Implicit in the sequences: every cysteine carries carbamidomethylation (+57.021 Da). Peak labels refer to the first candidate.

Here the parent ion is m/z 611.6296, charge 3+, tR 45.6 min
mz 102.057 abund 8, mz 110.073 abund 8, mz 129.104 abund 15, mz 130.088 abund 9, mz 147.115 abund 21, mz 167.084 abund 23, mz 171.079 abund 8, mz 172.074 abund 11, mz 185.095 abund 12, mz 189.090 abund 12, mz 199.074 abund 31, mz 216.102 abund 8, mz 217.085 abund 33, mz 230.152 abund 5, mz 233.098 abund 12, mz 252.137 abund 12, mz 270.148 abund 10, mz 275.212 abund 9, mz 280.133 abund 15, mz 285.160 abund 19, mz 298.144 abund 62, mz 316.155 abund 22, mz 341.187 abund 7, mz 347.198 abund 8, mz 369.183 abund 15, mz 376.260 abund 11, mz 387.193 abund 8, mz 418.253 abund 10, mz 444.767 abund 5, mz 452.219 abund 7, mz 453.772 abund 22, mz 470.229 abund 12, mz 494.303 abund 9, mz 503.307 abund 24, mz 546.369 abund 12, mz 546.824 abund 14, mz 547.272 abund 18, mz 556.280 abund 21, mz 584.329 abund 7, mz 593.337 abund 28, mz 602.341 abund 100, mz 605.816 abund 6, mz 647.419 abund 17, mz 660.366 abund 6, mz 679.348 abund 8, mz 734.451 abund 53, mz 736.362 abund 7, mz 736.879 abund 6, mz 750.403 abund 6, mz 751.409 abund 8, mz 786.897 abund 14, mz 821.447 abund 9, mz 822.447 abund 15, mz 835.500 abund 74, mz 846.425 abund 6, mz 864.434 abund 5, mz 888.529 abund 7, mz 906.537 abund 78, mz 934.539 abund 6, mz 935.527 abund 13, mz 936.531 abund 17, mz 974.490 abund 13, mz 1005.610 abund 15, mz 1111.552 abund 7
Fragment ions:
- y1 +K, 147.115
- y3 +AE, 347.198
- y5 +AE, 547.272
- y6 +L, 660.366
- y8 +DA, 846.425
- y10 +GA, 974.490
- y11 +H, 1111.552
- y11++, 556.280
- y12++ +V, 605.816
- y13++ +F, 679.348
- y15++ +TN, 786.897
- y1-H2O, 129.104
- y1-NH3, 130.088
- a1, 102.057
- a2, 233.098
- Imm-H, 110.073
Rank 1: EMTNFVHGADALAEAEK
Probability correct: 99%
Modified residues: none
Chemical formula: C78H121N21O28S
Bonds covered: 10 of 16
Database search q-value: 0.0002
Protein match: Tyrosine--tRNA ligase (tyrS, A0A2R8A3N8)
Residues: 301-317
Species: Carnobacterium divergens
Stretches of unproven order: E1-M2, T3-N4, G8-A9, D10-A11, A13-E14, A15-E16

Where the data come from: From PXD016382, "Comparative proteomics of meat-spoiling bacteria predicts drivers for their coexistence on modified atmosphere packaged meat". Cleavage enzyme: trypsin. Acquired on Q Exactive HF-X with HCD.